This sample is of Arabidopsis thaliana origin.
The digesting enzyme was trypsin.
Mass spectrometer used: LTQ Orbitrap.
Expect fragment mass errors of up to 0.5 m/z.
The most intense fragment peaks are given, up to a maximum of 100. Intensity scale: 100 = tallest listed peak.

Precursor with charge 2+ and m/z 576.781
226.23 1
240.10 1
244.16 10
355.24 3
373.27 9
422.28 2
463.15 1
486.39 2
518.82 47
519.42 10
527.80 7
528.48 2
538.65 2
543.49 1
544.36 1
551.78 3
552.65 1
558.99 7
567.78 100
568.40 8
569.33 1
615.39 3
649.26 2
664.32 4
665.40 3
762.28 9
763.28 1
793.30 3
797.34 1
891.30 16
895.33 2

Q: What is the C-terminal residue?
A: Lysine (K).

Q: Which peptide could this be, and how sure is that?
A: EKS[Phospho]LEIEPK (firm, 99%)

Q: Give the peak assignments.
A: 244.16 y(2) | 355.24 y(3)-H2O | 373.27 y(3) | 567.78 precursor-H2O 2+ | 569.33 b(5)-H3PO4 | 615.39 y(5) | 762.28 b(6)-H2O | 891.30 b(7)-H2O

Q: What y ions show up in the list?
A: y2, y3 and y5.

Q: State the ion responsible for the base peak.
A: m/z 567.78 is precursor-H2O 2+: the whole peptide after loss of water.